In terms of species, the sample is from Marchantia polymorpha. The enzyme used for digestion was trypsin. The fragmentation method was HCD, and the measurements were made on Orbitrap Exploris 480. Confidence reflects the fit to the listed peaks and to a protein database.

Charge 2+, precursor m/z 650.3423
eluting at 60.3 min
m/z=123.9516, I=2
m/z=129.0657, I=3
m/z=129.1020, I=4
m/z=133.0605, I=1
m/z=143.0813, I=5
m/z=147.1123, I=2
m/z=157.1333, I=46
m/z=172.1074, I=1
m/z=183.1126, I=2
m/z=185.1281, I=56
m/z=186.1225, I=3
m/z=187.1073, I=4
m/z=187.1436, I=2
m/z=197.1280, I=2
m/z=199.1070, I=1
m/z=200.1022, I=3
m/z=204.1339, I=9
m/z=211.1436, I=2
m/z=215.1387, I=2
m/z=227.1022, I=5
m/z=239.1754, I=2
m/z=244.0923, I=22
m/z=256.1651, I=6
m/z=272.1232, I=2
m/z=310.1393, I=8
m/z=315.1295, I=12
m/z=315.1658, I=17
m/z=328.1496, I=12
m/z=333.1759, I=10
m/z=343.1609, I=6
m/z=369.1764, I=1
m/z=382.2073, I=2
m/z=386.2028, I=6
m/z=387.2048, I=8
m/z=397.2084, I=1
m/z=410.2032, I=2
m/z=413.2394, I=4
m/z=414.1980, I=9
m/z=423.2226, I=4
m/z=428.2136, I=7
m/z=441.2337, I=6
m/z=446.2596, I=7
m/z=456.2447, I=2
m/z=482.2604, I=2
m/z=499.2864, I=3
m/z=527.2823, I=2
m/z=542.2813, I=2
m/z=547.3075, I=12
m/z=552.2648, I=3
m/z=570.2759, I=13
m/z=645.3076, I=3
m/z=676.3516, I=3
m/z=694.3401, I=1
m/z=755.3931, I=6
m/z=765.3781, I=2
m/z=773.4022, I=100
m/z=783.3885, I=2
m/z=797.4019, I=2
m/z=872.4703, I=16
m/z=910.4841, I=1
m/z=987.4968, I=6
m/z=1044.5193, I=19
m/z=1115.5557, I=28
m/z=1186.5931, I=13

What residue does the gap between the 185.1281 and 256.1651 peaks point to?
Measured gap 71.0370 versus residue mass 71.0371: a match to alanine (A).

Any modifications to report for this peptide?
No, there is none to report.

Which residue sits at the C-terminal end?
Lysine (K)

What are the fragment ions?
129.0657,int AG
129.1020,y1-H2O+
143.0813,int AA
147.1123,y1+
157.1333,a2+
185.1281,b2+
186.1225,y2-H2O+
187.1073,y2-NH3+
187.1436,int TI-CO
197.1280,int VP
199.1070,int PE-CO
200.1022,int AAG
204.1339,y2+
215.1387,int TI
227.1022,int PE
244.0923,int AGD
256.1651,b3+
272.1232,int GDV
310.1393,int PET-H2O
315.1295,int AAGD
315.1658,y3-H2O+
328.1496,int PET
333.1759,y3+
343.1609,int AGDV
369.1764,int GDVP
387.2048,y7++
410.2032,b5-H2O+
428.2136,b5+
441.2337,int PETI
446.2596,y4+
499.2864,a6+
527.2823,b6+
547.3075,y5+
570.2759,int PETIE
676.3516,y6+
755.3931,y7-H2O+
773.4022,y7+
872.4703,y8+
987.4968,y9+
1044.5193,y10+
1115.5557,y11+
1186.5931,y12+

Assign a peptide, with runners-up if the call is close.
IAAGDVPETIEGK
Confidence in the match: confident, 99%

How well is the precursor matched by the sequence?
Theory gives m/z 650.3432; the error is then -1.3 ppm.

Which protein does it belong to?
Clp R domain-containing protein (AXG93_2584s1030, A0A176VGI2), residues 526 to 538 (not unique: other genes encoding it, 1).